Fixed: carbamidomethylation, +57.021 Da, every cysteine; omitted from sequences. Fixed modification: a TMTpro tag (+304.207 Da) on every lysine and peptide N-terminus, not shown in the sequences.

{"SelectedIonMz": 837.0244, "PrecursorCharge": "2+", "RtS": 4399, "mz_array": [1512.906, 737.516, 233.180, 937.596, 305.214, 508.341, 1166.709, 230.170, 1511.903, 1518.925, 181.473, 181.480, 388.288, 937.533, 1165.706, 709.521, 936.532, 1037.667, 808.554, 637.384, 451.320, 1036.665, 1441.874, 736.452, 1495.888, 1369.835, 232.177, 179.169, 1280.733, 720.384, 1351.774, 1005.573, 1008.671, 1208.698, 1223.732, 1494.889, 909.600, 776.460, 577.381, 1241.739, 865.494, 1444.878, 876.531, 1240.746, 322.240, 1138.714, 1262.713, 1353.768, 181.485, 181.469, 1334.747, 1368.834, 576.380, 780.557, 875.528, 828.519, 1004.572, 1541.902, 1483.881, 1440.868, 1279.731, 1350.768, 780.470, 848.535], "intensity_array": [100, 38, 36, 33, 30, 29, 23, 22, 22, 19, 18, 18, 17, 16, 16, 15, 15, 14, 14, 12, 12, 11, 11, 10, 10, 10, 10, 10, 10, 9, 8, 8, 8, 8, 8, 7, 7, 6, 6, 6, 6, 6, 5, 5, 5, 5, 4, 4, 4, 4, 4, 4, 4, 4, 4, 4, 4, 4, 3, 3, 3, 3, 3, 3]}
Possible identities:
1) KAEVEGK 99%
PTMs: only the fixed ones
Error: +0.1 ppm
Backbone bonds with an ion: 6 of 6
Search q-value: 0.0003
Order not fixed by the main ion series: none
Identified fragments: {"cleaved tag": 305.214, "y1": 451.320, "y2": 508.341, "y3": 637.384, "a1": 709.521, "y4": 736.452, "b1": 737.516, "a2": 780.557, "b2": 808.554, "y5": 865.494, "a3": 909.600, "y6": 936.532, "y6 isotope": 937.533, "b3": 937.596, "a4": 1008.671, "b4": 1036.665, "b4 isotope": 1037.667, "b5": 1165.706}

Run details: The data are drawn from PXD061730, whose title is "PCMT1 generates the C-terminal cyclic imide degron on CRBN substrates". The study's record names Homo sapiens and Mus musculus. Sample conditions: run type: fraction series; material: hippocampus; tmt channels: wild type and Crbn knockout mice (4 each); fraction: 7. Protein cleavage by trypsin. Peptides were fragmented with HCD and the spectra were recorded on Orbitrap Eclipse.